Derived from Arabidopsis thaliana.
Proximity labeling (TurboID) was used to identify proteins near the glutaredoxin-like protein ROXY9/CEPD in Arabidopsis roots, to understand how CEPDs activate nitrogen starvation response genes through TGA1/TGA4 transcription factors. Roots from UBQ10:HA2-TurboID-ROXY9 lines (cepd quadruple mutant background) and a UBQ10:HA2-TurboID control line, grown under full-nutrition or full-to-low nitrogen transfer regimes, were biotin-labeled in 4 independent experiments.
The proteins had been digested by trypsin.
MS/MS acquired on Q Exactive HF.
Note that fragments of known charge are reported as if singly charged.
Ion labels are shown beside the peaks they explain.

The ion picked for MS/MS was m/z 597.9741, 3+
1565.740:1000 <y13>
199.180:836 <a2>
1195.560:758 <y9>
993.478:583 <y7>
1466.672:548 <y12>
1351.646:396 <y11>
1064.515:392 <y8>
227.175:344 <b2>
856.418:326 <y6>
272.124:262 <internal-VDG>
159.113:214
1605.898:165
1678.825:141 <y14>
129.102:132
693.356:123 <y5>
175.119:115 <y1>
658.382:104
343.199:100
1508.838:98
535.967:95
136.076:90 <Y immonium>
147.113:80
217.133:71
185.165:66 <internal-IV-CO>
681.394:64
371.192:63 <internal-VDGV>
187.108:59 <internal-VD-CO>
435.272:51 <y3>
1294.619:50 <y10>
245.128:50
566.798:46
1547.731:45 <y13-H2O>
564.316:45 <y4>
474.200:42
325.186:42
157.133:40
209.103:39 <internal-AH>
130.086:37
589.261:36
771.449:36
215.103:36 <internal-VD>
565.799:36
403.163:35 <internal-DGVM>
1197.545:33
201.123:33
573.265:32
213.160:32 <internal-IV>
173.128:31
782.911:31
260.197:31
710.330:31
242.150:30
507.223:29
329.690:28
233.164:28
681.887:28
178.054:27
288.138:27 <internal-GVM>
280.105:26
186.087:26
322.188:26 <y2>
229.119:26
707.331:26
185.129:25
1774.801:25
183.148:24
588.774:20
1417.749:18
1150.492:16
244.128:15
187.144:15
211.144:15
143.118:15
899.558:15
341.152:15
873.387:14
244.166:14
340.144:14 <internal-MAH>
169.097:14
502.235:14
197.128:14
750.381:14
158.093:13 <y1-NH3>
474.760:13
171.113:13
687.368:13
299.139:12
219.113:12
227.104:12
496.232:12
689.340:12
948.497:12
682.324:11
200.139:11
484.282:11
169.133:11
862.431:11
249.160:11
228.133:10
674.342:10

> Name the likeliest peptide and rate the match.
IIVDGVMAHYEELFR
ID confidence: 0.99

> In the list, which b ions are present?
b2.